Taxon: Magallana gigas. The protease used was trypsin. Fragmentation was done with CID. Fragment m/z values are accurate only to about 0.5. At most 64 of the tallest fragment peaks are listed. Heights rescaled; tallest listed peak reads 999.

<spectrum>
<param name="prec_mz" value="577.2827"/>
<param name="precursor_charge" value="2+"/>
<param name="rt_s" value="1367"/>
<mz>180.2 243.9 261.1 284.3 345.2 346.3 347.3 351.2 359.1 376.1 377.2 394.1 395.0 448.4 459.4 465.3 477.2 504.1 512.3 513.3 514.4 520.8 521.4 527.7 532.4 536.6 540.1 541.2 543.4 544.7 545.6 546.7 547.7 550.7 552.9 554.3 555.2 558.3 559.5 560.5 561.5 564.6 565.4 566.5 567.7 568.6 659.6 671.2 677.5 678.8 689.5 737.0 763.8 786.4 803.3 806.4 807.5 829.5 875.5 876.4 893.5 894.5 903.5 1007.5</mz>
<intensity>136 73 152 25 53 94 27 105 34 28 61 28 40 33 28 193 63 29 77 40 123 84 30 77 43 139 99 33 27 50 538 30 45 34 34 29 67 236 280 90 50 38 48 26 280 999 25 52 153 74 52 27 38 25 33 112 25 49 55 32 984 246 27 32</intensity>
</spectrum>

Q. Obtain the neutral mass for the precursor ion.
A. 1152.551 Da, calculated as (m/z − 1.00728) × 2.

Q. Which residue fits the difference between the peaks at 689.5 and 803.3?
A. Delta = 113.8; match: asparagine (N) (residue mass 114.0).

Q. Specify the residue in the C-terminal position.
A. Lysine [K].

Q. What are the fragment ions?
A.
y3: 351.2
y4: 465.3
y6: 677.5
y7: 806.4
y8: 893.5
y9++: 520.8
b2: 261.1
b4: 477.2
b6: 689.5
b7: 803.3
b9: 1007.5
y8-H2O: 875.5
b4-H2O: 459.4
b5-H2O: 558.3
b7-NH3: 786.4
parent-H2O++: 568.6
y7 isotope: 807.5
y8 isotope: 894.5

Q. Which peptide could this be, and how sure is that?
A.
1. LM(+15.99)SEVLNGM(+15.99)K, probability 99%